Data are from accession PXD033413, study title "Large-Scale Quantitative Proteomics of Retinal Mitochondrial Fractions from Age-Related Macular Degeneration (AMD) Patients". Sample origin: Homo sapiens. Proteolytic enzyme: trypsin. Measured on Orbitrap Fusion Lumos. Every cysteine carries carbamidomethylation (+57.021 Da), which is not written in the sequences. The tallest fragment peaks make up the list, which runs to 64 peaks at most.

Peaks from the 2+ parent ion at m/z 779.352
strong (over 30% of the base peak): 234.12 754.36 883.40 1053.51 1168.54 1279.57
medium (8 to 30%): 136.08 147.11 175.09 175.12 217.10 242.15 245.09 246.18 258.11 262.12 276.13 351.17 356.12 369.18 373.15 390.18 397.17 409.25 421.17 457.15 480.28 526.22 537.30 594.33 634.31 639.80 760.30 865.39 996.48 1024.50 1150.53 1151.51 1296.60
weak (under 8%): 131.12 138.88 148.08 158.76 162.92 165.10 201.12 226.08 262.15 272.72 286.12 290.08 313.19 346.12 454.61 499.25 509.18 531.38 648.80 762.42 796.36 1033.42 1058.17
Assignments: {"147.11": "y1", "883.40": "y8", "996.48": "y9", "1053.51": "y10", "1168.54": "y11", "1296.60": "y12", "648.80": "y12^2", "262.12": "b2", "390.18": "b3", "865.39": "y8-H2O", "1150.53": "y11-H2O", "1151.51": "y11-NH3", "1279.57": "y12-NH3", "639.80": "y12-H2O^2", "245.09": "b2-NH3", "373.15": "b3-NH3", "234.12": "a2", "276.13": "int. FQ", "346.12": "int. CGGA", "136.08": "immonium Y"}
Peptide call: NFQDGIDCGGAYIK (prob. 90%)
Chemical formula: C67H100N18O23S; Monoisotopic mass: 1556.6929 Da; Explained intensity: 55%; Bonds covered: 6 of 13; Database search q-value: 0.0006; Organism: Homo sapiens; Observed mass: 1556.689 Da